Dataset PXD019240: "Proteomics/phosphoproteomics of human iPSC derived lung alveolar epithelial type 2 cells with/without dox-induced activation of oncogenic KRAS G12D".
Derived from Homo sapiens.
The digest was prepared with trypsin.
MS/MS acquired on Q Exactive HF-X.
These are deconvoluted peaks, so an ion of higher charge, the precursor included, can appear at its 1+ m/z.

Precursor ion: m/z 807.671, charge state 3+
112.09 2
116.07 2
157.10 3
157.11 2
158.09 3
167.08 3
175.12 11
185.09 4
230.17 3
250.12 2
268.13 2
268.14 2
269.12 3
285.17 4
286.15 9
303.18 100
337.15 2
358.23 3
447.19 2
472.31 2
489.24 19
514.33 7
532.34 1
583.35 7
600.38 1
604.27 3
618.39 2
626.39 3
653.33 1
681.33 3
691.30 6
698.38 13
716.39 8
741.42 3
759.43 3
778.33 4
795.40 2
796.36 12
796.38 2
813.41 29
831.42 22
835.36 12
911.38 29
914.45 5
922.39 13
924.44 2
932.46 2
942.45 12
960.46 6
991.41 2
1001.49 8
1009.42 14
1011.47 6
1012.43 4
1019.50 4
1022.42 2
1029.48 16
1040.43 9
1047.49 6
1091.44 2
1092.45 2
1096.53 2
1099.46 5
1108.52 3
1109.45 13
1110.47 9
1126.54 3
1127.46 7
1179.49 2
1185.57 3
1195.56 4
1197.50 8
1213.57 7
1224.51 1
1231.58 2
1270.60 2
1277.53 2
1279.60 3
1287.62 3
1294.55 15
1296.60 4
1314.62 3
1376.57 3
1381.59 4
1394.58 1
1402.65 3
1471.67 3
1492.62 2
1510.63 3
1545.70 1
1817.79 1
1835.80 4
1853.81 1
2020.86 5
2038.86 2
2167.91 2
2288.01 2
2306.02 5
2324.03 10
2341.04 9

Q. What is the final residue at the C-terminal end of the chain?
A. Arginine (R)

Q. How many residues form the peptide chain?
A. It contains 20 residues.

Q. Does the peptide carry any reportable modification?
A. Yes; a TMT 6/10/11-plex tag on the N-terminus and phosphorylation on S3.

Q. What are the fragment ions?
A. 175.12 y1 | 303.18 y2 | 489.24 y4 | 604.27 y5 | 691.30 y6 | 778.33 y7 | 835.36 y8 | 922.39 y9 | 1009.42 y10 | 1110.47 y11 | 1197.50 y12 | 1294.55 y13 | 1381.59 y14 | 1510.63 y15 | 358.23 b1 | 514.33 b2 | 681.33 b3 | 796.36 b4 | 911.38 b5 | 1040.43 b6 | 1127.46 b7 | 1224.51 b8 | 157.11 y1-H2O | 158.09 y1-NH3 | 285.17 y2-H2O | 286.15 y2-NH3 | 337.15 y6-H2O++ | 991.41 y10-H2O | 1092.45 y11-H2O | 1179.49 y12-H2O | 1277.53 y13-NH3 | 1492.62 y15-H2O | 583.35 b3-H3PO4 | 698.38 b4-H3PO4 | 813.41 b5-H3PO4 | 447.19 b5-H2O++ | 942.45 b6-H3PO4 | 1022.42 b6-H2O | 1029.48 b7-H3PO4 | 1109.45 b7-H2O | 1126.54 b8-H3PO4 | 1213.57 b9-H3PO4 | 1314.62 b10-H3PO4 | 1394.58 b10-H2O | 1545.70 b13-H3PO4 | 2020.86 b18-H3PO4 | 653.33 a3 | 1012.43 a6 | 1099.46 a7 | 157.10 internal-SP-CO | 167.08 internal-SP-H2O | 185.09 internal-SP | 112.09 R-NH3 immonium | 230.17 whole tag

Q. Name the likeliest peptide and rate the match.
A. [+229.1629]-QRS[+79.9663]DDESPSTSSGSSDADQR
Est. probability: 0.99

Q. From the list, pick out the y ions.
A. y1, y2, y4, y5, y6, y7, y8, y9, y10, y11, y12, y13, y14 and y15.